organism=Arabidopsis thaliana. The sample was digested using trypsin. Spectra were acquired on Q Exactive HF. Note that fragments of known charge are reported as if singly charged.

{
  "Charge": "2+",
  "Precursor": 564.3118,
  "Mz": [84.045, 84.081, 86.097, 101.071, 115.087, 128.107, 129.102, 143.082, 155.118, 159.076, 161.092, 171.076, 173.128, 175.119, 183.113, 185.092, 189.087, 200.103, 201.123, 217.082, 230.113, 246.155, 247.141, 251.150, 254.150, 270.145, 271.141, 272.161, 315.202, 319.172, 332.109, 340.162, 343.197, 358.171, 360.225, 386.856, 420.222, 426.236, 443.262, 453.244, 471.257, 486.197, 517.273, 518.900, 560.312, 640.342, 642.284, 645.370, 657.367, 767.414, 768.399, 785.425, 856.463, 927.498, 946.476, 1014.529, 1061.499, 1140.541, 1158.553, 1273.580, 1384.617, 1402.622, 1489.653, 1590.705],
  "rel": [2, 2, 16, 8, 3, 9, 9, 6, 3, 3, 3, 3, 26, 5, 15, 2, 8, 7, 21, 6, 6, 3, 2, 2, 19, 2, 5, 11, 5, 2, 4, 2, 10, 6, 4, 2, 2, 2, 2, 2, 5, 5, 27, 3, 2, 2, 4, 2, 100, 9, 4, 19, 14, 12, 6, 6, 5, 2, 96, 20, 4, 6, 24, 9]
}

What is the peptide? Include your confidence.
LSAAQPSNIAR - 99%

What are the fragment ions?
y6 at 657.367, a2 at 173.128, b2 at 201.123, y7 at 785.425, b3-H2O at 254.150, imm(L/I) at 86.097, b2-H2O at 183.113, y8 at 856.463, y9 at 927.498, b3 at 272.161, b4 at 343.197, y7-H2O at 767.414, imm(Q) at 101.071, int AQ at 200.103, int AA at 143.082, int SAAQ at 358.171, y10 at 1014.529, int SAA at 230.113, y1 at 175.119, a4 at 315.202, int AAQ at 271.141, b5 at 471.257, y7-NH3 at 768.399, y2 at 246.155, int SA at 159.076, int AA-CO at 115.087, b5-H2O at 453.244, y8-NH3^2 at 420.222, imm(Q-NH3) at 84.045, y5 at 560.312, int PS at 185.092, y6-NH3 at 640.342, a5 at 443.262

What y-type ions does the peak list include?
y1, y2, y5, y6, y7, y8, y9 and y10.